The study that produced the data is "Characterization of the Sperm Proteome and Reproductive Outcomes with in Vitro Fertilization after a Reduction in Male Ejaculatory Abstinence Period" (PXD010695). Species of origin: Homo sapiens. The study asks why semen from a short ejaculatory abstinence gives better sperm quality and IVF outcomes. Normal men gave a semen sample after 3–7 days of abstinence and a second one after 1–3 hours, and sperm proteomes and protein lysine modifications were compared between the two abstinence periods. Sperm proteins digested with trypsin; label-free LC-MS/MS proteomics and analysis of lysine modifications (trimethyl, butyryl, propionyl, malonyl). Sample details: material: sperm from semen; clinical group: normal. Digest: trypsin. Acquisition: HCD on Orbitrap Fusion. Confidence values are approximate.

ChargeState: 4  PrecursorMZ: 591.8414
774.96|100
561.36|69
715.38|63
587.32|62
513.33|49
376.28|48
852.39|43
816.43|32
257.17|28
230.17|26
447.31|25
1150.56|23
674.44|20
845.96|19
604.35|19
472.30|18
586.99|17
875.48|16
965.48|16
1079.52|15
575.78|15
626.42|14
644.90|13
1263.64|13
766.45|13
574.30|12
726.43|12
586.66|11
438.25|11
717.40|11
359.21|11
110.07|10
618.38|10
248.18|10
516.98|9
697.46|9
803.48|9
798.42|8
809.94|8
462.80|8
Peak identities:
cleaved tag: 230.17
b1: 359.21
y1: 376.28
y2: 447.31
b2: 472.30
y9+++: 516.98
y3: 561.36
b3: 587.32
int. PYK(+229.16): 618.38
y7++: 644.90
y4: 674.44
b4: 715.38
b8++: 717.40
y8++: 726.43
y9-NH3++: 766.45
y9++: 774.96
b5-H2O: 798.42
y5: 803.48
b5: 816.43
b10++: 845.96
int. PYK(+229.16)QE: 875.48
Candidate sequences:
#1 (+229.16)-EIDQTPYK(+229.16)QEINAK(+229.16) (confidence 0.99)
Chemical formula: C97[13C]12H177N22[15N]3O32; Explained intensity: 64%; Organism: Homo sapiens; Neutral mass: 2363.336 Da; Residues the ladder does not order: none